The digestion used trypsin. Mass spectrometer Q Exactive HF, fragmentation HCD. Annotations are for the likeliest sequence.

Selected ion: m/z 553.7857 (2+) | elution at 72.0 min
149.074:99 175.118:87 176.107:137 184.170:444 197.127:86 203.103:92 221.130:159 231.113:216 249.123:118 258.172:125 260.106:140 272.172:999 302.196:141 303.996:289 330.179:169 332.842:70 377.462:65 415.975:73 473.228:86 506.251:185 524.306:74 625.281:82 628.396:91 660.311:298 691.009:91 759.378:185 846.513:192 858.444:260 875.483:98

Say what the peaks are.
175.118 = y1 | 272.172 = y2 | 660.311 = y5 | 759.378 = y6 | 858.444 = y7 | 249.123 = b2 | 231.113 = b2-H2O | 330.179 = b3-H2O | 221.130 = a2

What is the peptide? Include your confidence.
FTVVSWDPR
Certainty: 99%

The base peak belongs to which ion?
Assignment for m/z 272.172: y2, i.e. the last 2 residues (PR), charge 1+.

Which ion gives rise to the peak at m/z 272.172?
The peak at m/z 272.172 belongs to y2, i.e. the last 2 residues (PR), charge 1+.

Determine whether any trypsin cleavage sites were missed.
No missed cleavages.